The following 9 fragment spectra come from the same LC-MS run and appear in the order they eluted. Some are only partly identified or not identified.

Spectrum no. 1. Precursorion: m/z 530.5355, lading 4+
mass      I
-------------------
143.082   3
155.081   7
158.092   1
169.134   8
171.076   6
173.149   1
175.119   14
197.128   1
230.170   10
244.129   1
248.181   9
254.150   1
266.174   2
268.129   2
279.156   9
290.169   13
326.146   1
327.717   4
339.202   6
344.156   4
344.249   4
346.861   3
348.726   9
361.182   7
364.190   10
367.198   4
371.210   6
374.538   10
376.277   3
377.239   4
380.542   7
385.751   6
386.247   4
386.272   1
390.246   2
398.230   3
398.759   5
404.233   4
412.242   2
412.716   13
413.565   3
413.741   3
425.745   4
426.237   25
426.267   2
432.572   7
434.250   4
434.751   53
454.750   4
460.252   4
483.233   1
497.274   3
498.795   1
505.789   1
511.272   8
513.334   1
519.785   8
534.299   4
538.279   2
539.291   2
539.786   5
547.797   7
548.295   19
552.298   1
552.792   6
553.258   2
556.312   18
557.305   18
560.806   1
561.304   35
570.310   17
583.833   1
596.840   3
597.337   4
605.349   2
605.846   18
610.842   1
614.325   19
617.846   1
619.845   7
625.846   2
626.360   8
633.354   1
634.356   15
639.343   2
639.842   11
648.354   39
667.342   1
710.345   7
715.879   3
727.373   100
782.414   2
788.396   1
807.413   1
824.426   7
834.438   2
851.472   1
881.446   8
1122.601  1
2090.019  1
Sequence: [TMT6plex]-RGPRGDP[Oxidation]GTVGPP[Oxidation]GPVGER
How sure: moderate
What each peak is:
727.373,y7+
434.751,b6++
648.354,b11++
561.304,b9-H2O++
426.237,b6-NH3++
614.325,y6+
557.305,y5+
570.310,b9++
175.119,y1+
412.716,y8++
290.169,b6+++
639.842,b11-NH3++
230.170,whole tag
364.190,y7++
348.726,b4++
279.156,y5++
169.134,internal-PV-CO
881.446,y9+
519.785,b8++
511.272,b8-NH3++
710.345,y7-NH3+
361.182,y3+
155.081,internal-GP
619.845,b10++
432.572,b11+++
824.426,y8+
380.542,b9+++
171.076,internal-P[Oxidation]G
460.252,y4+
425.745,b6-H2O++
377.239,b5++
344.156,y3-NH3+
367.198,internal-VGPP[Oxidation]
413.565,b10+++
143.082,internal-P[Oxidation]G-CO
346.861,b8+++
553.258,internal-P[Oxidation]GPVGE
539.291,y5-H2O+
268.129,internal-GPP[Oxidation]
639.343,b11-H2O++
426.267,b2-NH3+
851.472,b6-NH3+
386.272,b1+
158.092,y1-NH3+
197.128,internal-PV
254.150,internal-VGP
610.842,b10-H2O++

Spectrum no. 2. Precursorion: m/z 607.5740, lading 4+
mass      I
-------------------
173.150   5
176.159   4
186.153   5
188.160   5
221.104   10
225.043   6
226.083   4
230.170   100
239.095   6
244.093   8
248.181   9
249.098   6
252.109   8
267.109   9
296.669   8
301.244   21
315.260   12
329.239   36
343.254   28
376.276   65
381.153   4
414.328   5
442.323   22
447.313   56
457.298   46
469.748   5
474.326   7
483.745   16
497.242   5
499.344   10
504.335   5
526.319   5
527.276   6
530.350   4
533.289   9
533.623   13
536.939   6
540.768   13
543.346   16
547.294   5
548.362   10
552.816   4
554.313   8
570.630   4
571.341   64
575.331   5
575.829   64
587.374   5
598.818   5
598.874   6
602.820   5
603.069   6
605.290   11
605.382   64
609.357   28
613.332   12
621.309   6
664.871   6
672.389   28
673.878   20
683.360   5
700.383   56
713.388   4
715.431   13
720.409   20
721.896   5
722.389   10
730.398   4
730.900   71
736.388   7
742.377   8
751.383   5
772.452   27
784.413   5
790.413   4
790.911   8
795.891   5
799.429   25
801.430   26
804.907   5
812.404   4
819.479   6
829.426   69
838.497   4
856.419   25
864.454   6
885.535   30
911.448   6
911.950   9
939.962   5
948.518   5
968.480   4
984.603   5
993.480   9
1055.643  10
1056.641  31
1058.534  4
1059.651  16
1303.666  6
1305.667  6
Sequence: [TMT6plex]-LNNEEHNELREVDGTAK[TMT6plex] as its M+1 isotope
How sure: very strong
What each peak is:
230.170,whole tag
730.900,y11++
829.426,b5+
376.276,y1+
571.341,b3+
605.382,y4+
447.313,y2+
700.383,b4+
457.298,b2+
672.389,a4+
609.357,y9++
343.254,b1+
801.430,a5+
799.429,y12++
720.409,y5+
673.878,y10++
543.346,a3+
483.745,b6++
540.768,b7++
533.623,y12+++ 13C
315.260,a1+
605.290,b8++
548.362,y3+
722.389,y11-NH3++
911.950,b13++ 13C
533.289,y12+++
267.109,internal-EH
252.109,internal-HN
790.911,y12-NH3++
554.313,b3-NH3+
244.093,internal-NE
249.098,internal-EH-H2O
603.069,prec-NH3++++
664.871,y10-H2O++
819.479,y6+
911.448,b13++
721.896,y11-H2O++
795.891,b11-NH3++
948.518,y7+
587.374,y4-H2O+
939.962,b14++
683.360,b4-NH3+
602.820,prec-H2O++++
812.404,b5-NH3+
381.153,internal-EHN
226.083,internal-NE-H2O
552.816,y8++
530.350,y3-H2O+

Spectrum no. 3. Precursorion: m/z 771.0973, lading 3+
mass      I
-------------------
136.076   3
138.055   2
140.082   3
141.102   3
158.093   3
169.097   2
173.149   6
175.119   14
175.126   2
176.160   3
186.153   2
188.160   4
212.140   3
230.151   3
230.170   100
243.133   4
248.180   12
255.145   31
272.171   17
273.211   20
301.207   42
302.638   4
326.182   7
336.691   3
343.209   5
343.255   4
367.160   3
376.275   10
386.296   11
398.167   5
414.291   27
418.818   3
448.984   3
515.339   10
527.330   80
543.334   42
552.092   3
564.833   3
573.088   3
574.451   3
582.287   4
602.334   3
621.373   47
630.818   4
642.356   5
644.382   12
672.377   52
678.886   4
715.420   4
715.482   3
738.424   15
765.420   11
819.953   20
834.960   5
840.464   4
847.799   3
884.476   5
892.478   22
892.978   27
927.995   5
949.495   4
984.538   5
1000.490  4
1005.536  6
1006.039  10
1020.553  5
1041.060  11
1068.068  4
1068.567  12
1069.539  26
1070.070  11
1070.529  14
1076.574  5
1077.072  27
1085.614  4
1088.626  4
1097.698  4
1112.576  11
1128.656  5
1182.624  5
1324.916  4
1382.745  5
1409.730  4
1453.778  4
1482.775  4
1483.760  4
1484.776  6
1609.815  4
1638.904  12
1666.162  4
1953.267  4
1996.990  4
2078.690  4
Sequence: [TMT6plex]-ALEEPANDIK[TMT6plex]EDAIAPR as its M+1 isotope
How sure: very strong
What each peak is:
230.170,whole tag
527.330,y5+
672.377,b4+
621.373,y9++
301.207,b1+
543.334,b3+
255.145,y2-NH3+
414.291,b2+
892.978,b12++ 13C
1069.539,b8+
892.478,b12++
273.211,a1+
819.953,y13++
272.171,y2+
175.119,y1+
1638.904,y13+
644.382,a4+
386.296,a2+
1006.039,y16++ 13C
515.339,a3+
326.182,y3-NH3+
1005.536,y16++
398.167,internal-PAND
884.476,y14++
1128.656,y8+
834.960,b11++
343.209,y3+
927.995,b13++
642.356,y6+
984.538,b14++
1182.624,b9+
715.420,internal-DIK[TMT6plex]E
840.464,b6+
1453.778,y11-NH3+
678.886,y10++
243.133,internal-LE
564.833,y8++
602.334,internal-K[TMT6plex]ED
158.093,y1-NH3+
141.102,internal-PA-CO
169.097,internal-PA

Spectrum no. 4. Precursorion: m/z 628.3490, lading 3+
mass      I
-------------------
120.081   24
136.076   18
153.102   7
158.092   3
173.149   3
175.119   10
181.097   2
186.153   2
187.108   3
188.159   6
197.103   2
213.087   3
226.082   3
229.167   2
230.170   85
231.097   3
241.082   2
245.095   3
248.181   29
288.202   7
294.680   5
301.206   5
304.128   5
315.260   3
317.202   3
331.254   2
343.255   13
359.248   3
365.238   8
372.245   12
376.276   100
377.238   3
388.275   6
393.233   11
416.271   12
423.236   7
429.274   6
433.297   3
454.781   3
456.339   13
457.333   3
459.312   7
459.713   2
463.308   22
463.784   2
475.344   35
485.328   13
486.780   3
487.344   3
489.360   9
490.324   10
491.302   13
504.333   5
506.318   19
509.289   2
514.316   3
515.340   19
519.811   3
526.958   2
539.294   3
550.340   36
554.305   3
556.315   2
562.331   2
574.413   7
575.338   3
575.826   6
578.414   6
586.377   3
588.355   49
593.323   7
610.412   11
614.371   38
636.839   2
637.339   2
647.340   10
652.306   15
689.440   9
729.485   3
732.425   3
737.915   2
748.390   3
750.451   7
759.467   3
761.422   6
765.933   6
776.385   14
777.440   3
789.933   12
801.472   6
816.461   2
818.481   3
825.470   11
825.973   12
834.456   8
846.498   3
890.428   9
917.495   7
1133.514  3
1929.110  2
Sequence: [TMT6plex]-AAIEYGTEEDVVK[TMT6plex] as its M+1 isotope
How sure: very strong
What each peak is:
376.276,y1+
230.170,whole tag
614.371,b4+
475.344,y2+
136.076,Y immonium
485.328,b3+
372.245,b2+
689.440,y4+
834.456,b6+
574.413,y3+
917.495,b7-H2O+
301.206,b1+
777.440,b5+
586.377,a4+
818.481,y5+
359.248,y1-NH3+
457.333,a3+

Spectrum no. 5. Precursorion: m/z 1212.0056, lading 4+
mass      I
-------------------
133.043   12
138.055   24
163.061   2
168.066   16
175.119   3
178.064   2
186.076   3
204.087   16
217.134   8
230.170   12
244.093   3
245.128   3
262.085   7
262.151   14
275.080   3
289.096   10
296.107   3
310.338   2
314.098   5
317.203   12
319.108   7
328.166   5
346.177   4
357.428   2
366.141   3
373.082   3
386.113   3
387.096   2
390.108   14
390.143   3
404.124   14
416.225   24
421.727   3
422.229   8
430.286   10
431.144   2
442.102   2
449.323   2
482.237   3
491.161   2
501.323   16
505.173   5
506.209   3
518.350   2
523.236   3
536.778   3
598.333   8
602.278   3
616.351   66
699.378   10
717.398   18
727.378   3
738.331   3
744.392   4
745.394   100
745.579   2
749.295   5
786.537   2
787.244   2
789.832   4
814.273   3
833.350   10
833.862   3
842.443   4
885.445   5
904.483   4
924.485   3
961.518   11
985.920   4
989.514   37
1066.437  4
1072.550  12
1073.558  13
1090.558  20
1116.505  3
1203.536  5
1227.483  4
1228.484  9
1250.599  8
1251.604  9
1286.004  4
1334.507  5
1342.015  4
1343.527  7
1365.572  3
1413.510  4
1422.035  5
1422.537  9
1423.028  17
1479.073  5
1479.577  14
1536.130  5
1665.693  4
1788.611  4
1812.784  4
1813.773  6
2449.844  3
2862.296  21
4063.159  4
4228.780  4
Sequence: [TMT6plex]-SLADEPFTC[Carbamidomethyl]QDSELLC[Carbamidomethyl]NDC[Carbamidomethyl]YC[Carbamidomethyl]SAFSSQC[Carbamidomethyl]SAC[Carbamidomethyl]GETVM[Oxidation]PGSR as its M+3 isotope
How sure: moderate
What each peak is:
745.394,b5+
616.351,b4+
989.514,b7+
416.225,y4+
1090.558,b8+
717.398,a5+
501.323,b3+
262.151,y2+
390.108,internal-C[Carbamidomethyl]ND
404.124,internal-C[Carbamidomethyl]QD
1073.558,b8-H2O+ 13C
230.170,whole tag
133.043,C(cam) immonium
1072.550,b8-H2O+
317.203,b1+
961.518,a7+
699.378,y7-CH4SO+
289.096,internal-C[Carbamidomethyl]Q
430.286,b2+
1251.604,b9+ 13C
598.333,y6-CH4SO+
1250.599,b9+
319.108,internal-C[Carbamidomethyl]SA
262.085,internal-TC[Carbamidomethyl]
505.173,internal-TC[Carbamidomethyl]QD
328.166,internal-PFT-H2O
885.445,y9-CH4SO+
749.295,internal-PFTC[Carbamidomethyl]QD
1203.536,y12-CH4SO+
842.443,b6+
1665.693,y16-CH4SO+
346.177,internal-PFT
1116.505,y11-CH4SO+
390.143,internal-TC[Carbamidomethyl]Q
245.128,y2-NH3+
244.093,internal-QD
506.209,internal-PFTC[Carbamidomethyl]
275.080,internal-C[Carbamidomethyl]N
175.119,y1+
727.378,b5-H2O+

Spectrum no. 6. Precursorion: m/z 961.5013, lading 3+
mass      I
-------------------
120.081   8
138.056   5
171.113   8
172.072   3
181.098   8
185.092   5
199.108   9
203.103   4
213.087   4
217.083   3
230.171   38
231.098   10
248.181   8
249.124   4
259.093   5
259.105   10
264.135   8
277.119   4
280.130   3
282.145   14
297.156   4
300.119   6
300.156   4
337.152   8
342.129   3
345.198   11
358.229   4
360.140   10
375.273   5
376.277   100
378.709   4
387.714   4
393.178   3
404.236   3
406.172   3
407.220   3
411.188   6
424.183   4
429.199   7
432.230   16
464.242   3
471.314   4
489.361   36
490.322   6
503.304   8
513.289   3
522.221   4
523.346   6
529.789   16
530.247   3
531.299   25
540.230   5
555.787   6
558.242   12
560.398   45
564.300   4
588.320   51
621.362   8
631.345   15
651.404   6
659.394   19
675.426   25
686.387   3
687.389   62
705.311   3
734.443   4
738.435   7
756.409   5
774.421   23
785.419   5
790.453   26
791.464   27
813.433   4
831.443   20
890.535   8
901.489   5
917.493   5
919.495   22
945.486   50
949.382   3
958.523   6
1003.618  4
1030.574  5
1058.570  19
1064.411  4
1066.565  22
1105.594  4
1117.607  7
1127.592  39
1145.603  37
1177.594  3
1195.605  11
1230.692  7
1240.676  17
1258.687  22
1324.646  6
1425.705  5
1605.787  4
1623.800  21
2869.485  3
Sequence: [TMT6plex]-DSVGVSGNLSLPTTEEFEDDAIK[TMT6plex] as its M+1 isotope
How sure: strong
What each peak is:
376.277,y1+
687.389,b5+
588.320,b4+
945.486,b8+
560.398,y3+
1127.592,b10-H2O+
230.171,whole tag
1145.603,b10+
489.361,y2+
790.453,y5+
675.426,y4+
531.299,b3+
774.421,b6+
1258.687,b11+
919.495,y6+
1066.565,y7+
1623.800,y12+
831.443,b7+
1058.570,b9+
659.394,a5+
1240.676,b11-H2O+
432.230,b2+
282.145,internal-PTT-H2O
558.242,internal-PTTEE
345.198,b1+
1195.605,y8+
360.140,internal-TEE
231.098,internal-TE
259.105,internal-SGN
199.108,internal-PT
181.098,internal-PT-H2O
503.304,a3+
120.081,F immonium
171.113,internal-PT-CO
429.199,internal-PTTE
1230.692,a11+
1117.607,a10+
1324.646,y9+
917.493,a8+
901.489,y6-H2O+
259.093,internal-EE
1030.574,a9+
1425.705,y10+
756.409,b6-H2O+
185.092,internal-TT-H2O
300.156,internal-PTT
213.087,internal-TE-H2O
249.124,internal-EF-CO
1605.787,y12-H2O+
277.119,internal-EF
203.103,internal-TT
813.433,b7-H2O+
342.129,internal-TEE-H2O
404.236,a2+
1177.594,y8-H2O+
172.072,internal-GN
705.311,internal-PTTEEF
513.289,b3-H2O+

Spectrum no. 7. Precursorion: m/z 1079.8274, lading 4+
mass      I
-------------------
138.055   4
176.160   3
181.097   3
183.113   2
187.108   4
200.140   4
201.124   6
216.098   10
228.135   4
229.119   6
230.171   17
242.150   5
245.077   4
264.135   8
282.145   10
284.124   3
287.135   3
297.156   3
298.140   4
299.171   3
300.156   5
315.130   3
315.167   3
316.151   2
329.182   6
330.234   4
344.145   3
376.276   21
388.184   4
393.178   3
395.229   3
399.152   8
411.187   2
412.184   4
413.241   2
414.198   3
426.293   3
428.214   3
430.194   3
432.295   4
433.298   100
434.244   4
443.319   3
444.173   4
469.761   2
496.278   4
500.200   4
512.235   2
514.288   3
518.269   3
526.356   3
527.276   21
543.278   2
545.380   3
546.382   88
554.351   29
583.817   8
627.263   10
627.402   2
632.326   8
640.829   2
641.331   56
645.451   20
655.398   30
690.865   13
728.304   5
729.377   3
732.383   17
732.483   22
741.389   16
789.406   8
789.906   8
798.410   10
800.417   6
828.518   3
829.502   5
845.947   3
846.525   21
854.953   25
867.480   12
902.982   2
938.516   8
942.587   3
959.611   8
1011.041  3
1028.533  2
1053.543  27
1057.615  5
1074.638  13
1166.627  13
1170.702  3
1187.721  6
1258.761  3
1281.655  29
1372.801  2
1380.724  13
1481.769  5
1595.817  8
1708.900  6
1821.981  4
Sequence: [TMT6plex]-M[Oxidation]IQTPDADLDVTNIIQADEPTTLTTNALDLNSVLGK[TMT6plex] as its M+1 isotope
How sure: moderate
What each peak is:
433.298,y2+
546.382,y3+
655.398,b4-CH4SO+
1281.655,b10-CH4SO+
554.351,b3-CH4SO+
1053.543,b8-CH4SO+
732.483,y5+
376.276,y1+
846.525,y6+
645.451,y4+
230.171,whole tag
1380.724,b11-CH4SO+
1166.627,b9-CH4SO+
1074.638,y8+
867.480,b6-CH4SO+
627.263,internal-PDADLD
1595.817,b13-CH4SO+
959.611,y7+
938.516,b7-CH4SO+
399.152,internal-PDAD
1187.721,y9+
1708.900,b14-CH4SO+
329.182,internal-TNI
1481.769,b12-CH4SO+
300.156,internal-ADL
829.502,y6-NH3+
1057.615,y8-NH3+
444.173,internal-QADE
298.140,internal-DVT-H2O
1821.981,b15-CH4SO+
388.184,internal-TTNA
315.167,internal-VTN
287.135,internal-TNA
942.587,y7-NH3+
514.288,internal-PTTLT
1258.761,y10+
428.214,internal-IQAD
297.156,internal-VTN-H2O
430.194,internal-DVTN
426.293,b2-CH4SO+
828.518,y6-H2O+
1170.702,y9-NH3+
414.198,internal-NALD
284.124,internal-PDA
299.171,internal-NAL
315.130,internal-QAD
344.145,internal-DLD
1372.801,y11+
512.235,internal-PDADL
316.151,internal-DVT
413.241,internal-PTTL

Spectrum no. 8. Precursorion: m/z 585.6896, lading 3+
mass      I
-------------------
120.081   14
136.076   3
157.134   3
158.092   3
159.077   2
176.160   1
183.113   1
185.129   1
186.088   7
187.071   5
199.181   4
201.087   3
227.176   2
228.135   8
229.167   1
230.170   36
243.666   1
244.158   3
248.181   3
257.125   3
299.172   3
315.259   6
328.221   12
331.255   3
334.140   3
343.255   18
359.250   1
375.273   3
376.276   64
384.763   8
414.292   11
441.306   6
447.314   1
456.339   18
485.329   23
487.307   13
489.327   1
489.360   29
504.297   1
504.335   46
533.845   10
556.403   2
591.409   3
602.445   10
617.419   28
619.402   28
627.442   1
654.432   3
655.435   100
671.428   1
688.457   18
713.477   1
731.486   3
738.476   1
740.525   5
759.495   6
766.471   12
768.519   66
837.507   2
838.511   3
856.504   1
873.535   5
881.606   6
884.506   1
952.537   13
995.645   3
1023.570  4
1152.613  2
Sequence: [TMT6plex]-IIYFADAELLK[TMT6plex] as its M+1 isotope
How sure: very strong
What each peak is:
376.276,y1+
230.170,whole tag
489.360,y2+
619.402,b3+
456.339,b2+
343.255,b1+
120.081,F immonium
952.537,b6+
766.471,b4+
602.445,y3+
315.259,a1+
1023.570,b7+
731.486,y4+
334.140,internal-FAD
591.409,a3+
136.076,Y immonium
838.511,b5+ 13C
1152.613,b8+
837.507,b5+
738.476,a4+
359.250,y1-NH3+
713.477,y4-H2O+

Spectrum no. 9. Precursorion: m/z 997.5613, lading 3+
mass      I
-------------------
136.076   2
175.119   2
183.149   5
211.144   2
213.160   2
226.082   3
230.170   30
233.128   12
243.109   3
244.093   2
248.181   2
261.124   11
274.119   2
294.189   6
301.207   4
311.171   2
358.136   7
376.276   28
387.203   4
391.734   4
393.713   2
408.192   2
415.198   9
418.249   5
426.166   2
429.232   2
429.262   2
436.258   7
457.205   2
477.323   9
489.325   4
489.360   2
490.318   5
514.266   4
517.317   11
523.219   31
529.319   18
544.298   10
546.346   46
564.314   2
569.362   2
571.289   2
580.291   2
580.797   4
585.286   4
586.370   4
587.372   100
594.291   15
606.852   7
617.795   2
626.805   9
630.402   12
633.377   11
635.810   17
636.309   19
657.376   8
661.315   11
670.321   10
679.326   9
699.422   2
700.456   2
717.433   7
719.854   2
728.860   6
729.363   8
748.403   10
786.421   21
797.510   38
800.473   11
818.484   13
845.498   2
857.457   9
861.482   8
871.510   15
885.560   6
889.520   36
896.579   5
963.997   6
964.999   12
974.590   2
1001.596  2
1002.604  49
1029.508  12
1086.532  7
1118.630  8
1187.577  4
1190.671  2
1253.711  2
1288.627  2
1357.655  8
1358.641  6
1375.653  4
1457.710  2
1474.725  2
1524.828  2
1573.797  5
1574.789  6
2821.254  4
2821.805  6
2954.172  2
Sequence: [TMT6plex]-TSVLSTALPYFDLVNQDVPIPNK[TMT6plex] as its M+1 isotope
How sure: very strong
What each peak is:
587.372,y3+
1002.604,b8+
797.510,y5+
889.520,b7+
523.219,internal-PYFD
230.170,whole tag
376.276,y1+
871.510,b7-H2O+
818.484,b6+
630.402,b4+
517.317,b3+
800.473,b6-H2O+
358.136,internal-NQD
717.433,b5+
294.189,y3++
896.579,y6+
490.318,y2+
418.249,b2+
489.325,a3+
408.192,internal-PYF
700.456,y4+
1524.828,b12+
426.166,internal-YFD
569.362,y3-H2O+
136.076,Y immonium
1253.711,y9+
457.205,internal-VNQD
699.422,b5-H2O+

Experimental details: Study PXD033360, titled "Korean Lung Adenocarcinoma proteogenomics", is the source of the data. This one is from Homo sapiens. Experimental condition: material: lung tissue; clinical group: never-smoker lung adenocarcinoma without EGFR or ALK alteration; extract: tryptic peptides, high-pH reversed-phase fraction, global proteome; fraction: 18. For digestion, trypsin was used. Instrument: Q Exactive (fragmentation by HCD).